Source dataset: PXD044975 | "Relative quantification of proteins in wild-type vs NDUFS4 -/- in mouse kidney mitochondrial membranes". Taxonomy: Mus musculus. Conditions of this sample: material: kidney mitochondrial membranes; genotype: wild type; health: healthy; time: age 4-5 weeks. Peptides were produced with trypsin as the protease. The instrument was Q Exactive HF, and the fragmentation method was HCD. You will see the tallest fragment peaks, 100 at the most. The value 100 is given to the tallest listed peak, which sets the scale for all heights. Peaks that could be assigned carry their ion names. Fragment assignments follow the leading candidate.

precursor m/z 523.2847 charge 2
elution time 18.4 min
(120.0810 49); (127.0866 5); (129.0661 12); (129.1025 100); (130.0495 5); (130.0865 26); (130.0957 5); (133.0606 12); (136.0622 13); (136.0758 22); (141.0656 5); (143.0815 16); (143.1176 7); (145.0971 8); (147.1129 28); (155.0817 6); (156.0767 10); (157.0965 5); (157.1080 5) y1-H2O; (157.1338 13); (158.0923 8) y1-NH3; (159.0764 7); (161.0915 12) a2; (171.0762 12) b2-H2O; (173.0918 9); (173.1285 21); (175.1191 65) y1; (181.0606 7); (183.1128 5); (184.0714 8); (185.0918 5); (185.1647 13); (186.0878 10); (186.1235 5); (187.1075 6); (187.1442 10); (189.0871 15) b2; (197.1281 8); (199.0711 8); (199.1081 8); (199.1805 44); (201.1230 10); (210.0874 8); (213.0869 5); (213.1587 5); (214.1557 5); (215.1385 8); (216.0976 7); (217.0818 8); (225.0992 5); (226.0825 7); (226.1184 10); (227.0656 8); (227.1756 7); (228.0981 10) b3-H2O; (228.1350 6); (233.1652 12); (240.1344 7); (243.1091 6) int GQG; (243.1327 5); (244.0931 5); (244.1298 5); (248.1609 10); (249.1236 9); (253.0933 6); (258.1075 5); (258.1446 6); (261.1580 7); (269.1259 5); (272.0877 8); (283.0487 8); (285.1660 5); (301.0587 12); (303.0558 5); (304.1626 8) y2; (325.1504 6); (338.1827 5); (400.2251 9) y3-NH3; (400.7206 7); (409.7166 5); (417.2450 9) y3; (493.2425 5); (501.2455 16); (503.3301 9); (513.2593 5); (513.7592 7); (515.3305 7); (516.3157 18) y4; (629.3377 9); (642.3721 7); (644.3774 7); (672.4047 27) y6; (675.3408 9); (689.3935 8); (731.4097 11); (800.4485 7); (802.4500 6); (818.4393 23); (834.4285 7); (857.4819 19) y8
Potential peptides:
* STGQGVVLER (99%)
Formula: C43H76N14O16; Error: -1.5 ppm; Bond coverage: 6 of 9; Protein: NADH dehydrogenase [ubiquinone] 1 alpha subcomplex subunit 10, mitochondrial (Ndufa10, Q99LC3); Residues: 152-161; Protein's organism: Mus musculus; Neutral mass: 1044.555 Da